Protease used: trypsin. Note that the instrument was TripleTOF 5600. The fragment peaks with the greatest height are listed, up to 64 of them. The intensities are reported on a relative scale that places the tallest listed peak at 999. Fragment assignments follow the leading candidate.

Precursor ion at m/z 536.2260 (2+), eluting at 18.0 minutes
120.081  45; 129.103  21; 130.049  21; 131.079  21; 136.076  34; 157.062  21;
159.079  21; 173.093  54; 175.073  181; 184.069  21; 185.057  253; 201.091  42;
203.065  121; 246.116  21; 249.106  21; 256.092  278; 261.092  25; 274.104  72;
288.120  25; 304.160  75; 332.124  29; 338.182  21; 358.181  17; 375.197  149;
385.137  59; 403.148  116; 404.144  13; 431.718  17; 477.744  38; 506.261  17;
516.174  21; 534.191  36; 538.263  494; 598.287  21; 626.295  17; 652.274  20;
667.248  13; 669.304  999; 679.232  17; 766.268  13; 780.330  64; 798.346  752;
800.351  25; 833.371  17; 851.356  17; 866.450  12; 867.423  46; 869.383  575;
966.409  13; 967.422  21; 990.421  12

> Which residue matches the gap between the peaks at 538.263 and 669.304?
A gap of 131.041 fits methionine (M), residue mass 131.040.

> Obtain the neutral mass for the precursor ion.
Subtract 1.00728 from the m/z and multiply the result by 2: 1070.437 Da.

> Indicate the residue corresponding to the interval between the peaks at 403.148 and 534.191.
That is a gap of 131.043, so it matches methionine (M) (residue mass 131.040).

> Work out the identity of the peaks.
y5 = 669.304, y6 = 798.346, y7 = 869.383, y4 = 538.263, b3-H2O = 256.092, b2-H2O = 185.057, a2 = 175.073, y3 = 375.197, b2 = 203.065, b4 = 403.148, y2 = 304.160, b3 = 274.104, y6-H2O = 780.330, b4-H2O = 385.137, b5 = 534.191, imm Y = 136.076, internal EM = 261.092, internal SAE = 288.120, b5-H2O = 516.174, y5-NH3 = 652.274, b6-H2O = 679.232

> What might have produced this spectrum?
  DSAEMYAER	0.99

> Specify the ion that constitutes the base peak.
The signal at m/z 669.304 is annotated y5: the last 5 residues (MYAER), charge 1+.